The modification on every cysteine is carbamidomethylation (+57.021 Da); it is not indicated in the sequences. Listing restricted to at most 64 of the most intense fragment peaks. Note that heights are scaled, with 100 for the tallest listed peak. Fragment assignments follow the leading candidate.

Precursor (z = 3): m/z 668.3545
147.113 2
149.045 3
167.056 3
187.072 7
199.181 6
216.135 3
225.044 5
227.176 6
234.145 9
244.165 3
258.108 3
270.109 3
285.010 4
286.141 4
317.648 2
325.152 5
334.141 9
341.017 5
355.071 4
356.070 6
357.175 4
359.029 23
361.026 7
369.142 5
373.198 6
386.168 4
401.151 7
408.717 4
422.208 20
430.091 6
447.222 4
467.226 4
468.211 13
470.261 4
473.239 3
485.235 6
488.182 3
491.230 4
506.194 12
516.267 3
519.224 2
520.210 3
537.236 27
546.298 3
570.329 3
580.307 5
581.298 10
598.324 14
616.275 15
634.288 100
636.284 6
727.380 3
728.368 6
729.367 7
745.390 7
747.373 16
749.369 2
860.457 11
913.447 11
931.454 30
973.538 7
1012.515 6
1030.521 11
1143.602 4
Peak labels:
y(6)	634.288
b(9)	931.454
y(5)	537.236
y(4)	422.208
y(7)	747.373
y(6)-H2O	616.275
b(6)	598.324
b(5)-NH3	468.211
b(10)	1030.521
b(9)-H2O	913.447
y(8)	860.457
b(6)-NH3	581.298
y(2)	234.145
int FAD	334.141
y(7)-H2O	729.367
int GE	187.072
b(7)	745.390
y(9)	973.538
int PN[Deamidated]GM	401.151
b(7)-NH3	728.368
b(5)	485.235
int LL-CO	199.181
int LL	227.176
b(10)-H2O	1012.515
b(4)-NH3	369.142
b(6)-H2O	580.307
b(11)	1143.602
b(4)	386.168
int LFAD	447.222
int GEV	286.141
int AGEV	357.175
b(5)-H2O	467.226
int PN[Deamidated]G	270.109
int AGE	258.108
y(5)-NH3	520.210
int PN[Deamidated]GMS	488.182
b(7)-H2O	727.380
a(6)	570.329
y(2)-H2O	216.135
y(5)-H2O	519.224
y(1)	147.113
y(6)(2+)	317.648
ID: QAGEVLFADVLLLPN[Deamidated]GMSK (99%)
PTMs: deamidation on N15 | Chemical formula: C90H147N21O28S | Calculated mass: 2002.0445 Da | Mass error: -1.4 ppm | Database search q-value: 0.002 | Measured neutral mass: 2002.042 Da | Order taken from the database: Q1-E4, A8-D9, G16-M17

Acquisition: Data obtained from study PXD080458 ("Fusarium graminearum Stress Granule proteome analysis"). Sample organism: Fusarium graminearum. Recorded for this sample: extract: stress granule-enriched fraction. The proteins were cleaved with trypsin. The measurements were made on Q Exactive.